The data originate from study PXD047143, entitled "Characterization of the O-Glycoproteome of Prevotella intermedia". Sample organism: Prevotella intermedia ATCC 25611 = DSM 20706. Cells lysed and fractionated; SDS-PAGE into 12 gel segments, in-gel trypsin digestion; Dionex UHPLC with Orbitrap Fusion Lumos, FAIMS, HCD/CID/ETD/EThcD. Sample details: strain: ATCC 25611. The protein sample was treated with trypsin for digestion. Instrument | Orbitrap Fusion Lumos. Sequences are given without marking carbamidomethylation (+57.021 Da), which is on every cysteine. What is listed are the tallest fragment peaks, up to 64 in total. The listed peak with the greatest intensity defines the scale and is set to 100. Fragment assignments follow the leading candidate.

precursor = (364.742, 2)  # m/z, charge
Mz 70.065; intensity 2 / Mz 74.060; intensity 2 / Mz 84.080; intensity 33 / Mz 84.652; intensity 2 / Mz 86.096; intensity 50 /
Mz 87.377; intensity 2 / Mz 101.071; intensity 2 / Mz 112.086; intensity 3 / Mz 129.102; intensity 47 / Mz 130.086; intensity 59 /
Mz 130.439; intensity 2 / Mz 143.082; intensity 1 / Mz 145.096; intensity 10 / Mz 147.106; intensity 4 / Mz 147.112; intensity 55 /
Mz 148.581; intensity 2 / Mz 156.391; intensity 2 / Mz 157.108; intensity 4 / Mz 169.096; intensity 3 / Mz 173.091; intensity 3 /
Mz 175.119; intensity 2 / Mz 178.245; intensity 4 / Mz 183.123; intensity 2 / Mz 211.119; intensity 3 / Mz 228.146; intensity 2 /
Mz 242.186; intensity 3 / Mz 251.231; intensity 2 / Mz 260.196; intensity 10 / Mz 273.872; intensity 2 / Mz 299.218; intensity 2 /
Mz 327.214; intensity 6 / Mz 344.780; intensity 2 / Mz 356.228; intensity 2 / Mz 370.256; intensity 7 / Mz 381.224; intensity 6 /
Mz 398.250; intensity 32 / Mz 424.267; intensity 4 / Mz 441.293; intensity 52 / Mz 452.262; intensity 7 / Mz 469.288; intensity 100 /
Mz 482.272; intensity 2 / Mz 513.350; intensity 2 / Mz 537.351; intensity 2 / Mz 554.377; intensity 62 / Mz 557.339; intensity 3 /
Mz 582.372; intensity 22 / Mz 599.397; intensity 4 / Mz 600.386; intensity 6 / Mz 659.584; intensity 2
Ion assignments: 147.112 -> y(1)+, 260.196 -> y(2)+, 228.146 -> b(2)+, 327.214 -> b(3)+, 398.250 -> b(4)+, 469.288 -> b(5)+, 582.372 -> b(6)+, 129.102 -> y(1)-H2O+, 130.086 -> y(1)-NH3+, 242.186 -> y(2)-H2O+, 211.119 -> b(2)-NH3+, 381.224 -> b(4)-NH3+, 452.262 -> b(5)-NH3+, 299.218 -> a(3)+, 370.256 -> a(4)+, 441.293 -> a(5)+, 554.377 -> a(6)+, 356.228 -> precursor-NH3++, 143.082 -> int(AA), 84.080 -> K-NH3 immonium, 86.096 -> L/I immonium, 112.086 -> R-NH3 immonium
Sequence: RAVAALK (confidence 99%)
Monoisotopic mass: 727.4705 Da
Matched intensity: 88%
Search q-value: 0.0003
Order not shown by the fragments: R1-A2